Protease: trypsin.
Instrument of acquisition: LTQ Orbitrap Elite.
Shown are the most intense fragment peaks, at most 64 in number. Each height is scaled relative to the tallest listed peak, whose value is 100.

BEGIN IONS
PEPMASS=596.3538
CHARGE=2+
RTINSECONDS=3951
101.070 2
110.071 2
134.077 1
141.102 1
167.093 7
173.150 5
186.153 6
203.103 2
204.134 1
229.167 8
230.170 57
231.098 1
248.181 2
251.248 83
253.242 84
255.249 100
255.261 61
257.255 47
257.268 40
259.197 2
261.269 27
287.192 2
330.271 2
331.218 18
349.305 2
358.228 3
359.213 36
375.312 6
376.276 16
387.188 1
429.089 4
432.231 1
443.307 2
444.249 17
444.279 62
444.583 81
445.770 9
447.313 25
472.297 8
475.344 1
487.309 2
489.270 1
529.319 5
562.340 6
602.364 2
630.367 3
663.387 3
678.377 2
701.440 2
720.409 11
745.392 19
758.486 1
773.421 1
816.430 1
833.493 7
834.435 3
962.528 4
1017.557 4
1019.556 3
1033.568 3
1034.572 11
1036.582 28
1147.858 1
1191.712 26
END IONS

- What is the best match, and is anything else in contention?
    (tmt)-EIGTDAK(tmt) - confident

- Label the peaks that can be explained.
  230.170 = intact tag, 359.213 = b1+, 447.313 = y2+, 745.392 = b5+, 331.218 = a1+, 376.276 = y1+, 720.409 = y5+, 472.297 = b2+, 833.493 = y6+, 562.340 = y3+, 529.319 = b3+, 663.387 = y4+, 630.367 = b4+, 816.430 = b6+

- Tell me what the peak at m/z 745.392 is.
  m/z 745.392: b5+, the first 5 residues (EIGTD), charge 1+.